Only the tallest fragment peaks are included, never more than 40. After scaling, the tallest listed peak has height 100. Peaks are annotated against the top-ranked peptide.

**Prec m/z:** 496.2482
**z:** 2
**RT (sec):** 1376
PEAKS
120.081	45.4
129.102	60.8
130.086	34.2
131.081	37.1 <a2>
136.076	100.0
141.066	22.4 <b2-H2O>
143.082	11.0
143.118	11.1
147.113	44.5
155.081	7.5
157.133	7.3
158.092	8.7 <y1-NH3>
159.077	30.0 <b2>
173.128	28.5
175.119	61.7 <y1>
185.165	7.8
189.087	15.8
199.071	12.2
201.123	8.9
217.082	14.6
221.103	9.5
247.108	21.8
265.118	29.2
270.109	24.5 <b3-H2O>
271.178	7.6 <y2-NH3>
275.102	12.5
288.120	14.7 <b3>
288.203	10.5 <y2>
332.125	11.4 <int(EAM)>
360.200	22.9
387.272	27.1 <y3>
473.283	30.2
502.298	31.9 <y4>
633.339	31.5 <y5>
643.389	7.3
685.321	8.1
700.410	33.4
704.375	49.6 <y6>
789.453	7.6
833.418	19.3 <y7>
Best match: ASEAMDVLR, probability 99%
Modified residues: none
Calculated monoisotopic mass: 990.4804 Da
Precursor mass error: +1.4 ppm
Share of listed intensity explained: 40%
Bond coverage: 7 of 8
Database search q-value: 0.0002
Order not fixed by the main ion series: A1-S2

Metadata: For digestion, trypsin was used. Instrument: Q Exactive HF; fragmentation: HCD.